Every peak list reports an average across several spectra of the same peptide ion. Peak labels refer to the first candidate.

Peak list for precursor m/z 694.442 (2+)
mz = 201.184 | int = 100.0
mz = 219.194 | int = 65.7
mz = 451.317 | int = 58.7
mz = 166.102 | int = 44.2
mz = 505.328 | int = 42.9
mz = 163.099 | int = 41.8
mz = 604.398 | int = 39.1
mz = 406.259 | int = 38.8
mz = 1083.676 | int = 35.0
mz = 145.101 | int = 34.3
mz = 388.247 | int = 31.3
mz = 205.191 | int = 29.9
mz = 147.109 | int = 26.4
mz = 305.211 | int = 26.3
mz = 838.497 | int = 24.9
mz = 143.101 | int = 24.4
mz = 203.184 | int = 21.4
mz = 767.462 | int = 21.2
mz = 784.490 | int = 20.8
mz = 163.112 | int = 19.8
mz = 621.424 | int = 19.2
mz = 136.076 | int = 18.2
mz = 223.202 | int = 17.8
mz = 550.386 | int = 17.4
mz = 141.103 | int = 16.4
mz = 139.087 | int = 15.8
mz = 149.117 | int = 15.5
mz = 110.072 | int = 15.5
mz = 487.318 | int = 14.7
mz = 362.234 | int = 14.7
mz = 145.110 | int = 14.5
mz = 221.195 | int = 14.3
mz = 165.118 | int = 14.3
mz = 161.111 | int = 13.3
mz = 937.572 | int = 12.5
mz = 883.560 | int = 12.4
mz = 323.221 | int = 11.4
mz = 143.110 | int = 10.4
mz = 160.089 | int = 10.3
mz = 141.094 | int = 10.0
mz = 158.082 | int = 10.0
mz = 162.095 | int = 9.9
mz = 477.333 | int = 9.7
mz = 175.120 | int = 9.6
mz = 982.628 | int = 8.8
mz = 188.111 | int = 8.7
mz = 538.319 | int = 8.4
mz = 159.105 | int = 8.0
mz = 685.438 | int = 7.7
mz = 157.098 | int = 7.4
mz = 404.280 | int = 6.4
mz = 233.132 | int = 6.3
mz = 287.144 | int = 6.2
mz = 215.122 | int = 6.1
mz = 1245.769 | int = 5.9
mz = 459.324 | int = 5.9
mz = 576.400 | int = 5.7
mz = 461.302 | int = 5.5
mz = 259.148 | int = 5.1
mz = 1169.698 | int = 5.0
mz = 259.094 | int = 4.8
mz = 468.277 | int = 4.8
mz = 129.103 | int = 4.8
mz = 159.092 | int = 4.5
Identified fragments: 136.08 imm(Y) | 305.21 tag ion | 406.26 b1 | 451.32 y1 | 477.33 a2 | 487.32 b2-H2O | 505.33 b2 | 550.39 y2 | 576.40 a3 | 604.40 b3 | 621.42 y3 | 685.44 parent-H2O++ | 767.46 b4 | 784.49 y4 | 838.50 b5 | 883.56 y5 | 937.57 b6 | 982.63 y6
Possible peptides:
1) [+304.2054]-TVVYAVK[+304.2054] | 0.99
Chemical formula: C51[13C]14H110N14[15N]2O16
Bonds covered: 6 of 6
Source protein: NAD-dependent dihydropyrimidine dehydrogenase subunit PreT (preT, P76440)

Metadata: Source organism: Escherichia coli. Tandem mass spectra were obtained by HCD.